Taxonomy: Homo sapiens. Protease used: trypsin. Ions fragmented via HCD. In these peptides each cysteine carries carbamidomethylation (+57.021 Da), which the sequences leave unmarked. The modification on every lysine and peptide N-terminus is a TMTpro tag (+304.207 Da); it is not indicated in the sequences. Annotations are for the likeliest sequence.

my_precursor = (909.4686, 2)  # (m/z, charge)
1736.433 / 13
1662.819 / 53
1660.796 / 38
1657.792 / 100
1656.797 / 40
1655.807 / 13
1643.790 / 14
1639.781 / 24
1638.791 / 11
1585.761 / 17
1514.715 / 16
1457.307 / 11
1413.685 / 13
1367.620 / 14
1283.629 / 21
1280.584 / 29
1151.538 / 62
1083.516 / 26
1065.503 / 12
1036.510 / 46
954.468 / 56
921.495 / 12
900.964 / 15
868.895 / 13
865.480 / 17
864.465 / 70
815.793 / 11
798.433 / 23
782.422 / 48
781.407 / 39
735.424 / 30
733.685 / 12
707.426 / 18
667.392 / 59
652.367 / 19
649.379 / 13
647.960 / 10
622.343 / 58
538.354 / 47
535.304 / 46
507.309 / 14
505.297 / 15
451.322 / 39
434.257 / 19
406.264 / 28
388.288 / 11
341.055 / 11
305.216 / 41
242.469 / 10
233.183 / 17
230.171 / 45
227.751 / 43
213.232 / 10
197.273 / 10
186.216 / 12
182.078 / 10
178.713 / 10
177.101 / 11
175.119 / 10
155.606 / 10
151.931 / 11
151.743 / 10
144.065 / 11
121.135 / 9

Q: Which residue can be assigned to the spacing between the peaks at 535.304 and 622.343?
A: The spacing comes out at 87.039. That corresponds to serine (S), residue mass 87.032.

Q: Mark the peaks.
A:
- y1, 451.32
- y2, 538.35
- y3, 667.39
- y4, 782.42
- y6, 954.47
- y7, 1083.52
- y9, 1283.63
- b1, 406.26
- b2, 535.30
- b3, 622.34
- b4, 735.42
- b5, 864.47
- b6, 921.50
- b7, 1036.51
- b8, 1151.54
- b9, 1280.58
- b10, 1367.62
- y3-H2O, 649.38
- y7-H2O, 1065.50
- a2, 507.31
- a4, 707.43
- parent-NH3++, 900.96
- intact tag, 305.22

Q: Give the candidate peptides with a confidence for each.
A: TESLEGDDESK
Match probability: 0.99

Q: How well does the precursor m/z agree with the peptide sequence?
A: Using the theoretical m/z of 909.4667, one obtains an error of +2.1 ppm.

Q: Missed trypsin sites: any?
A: Zero missed sites.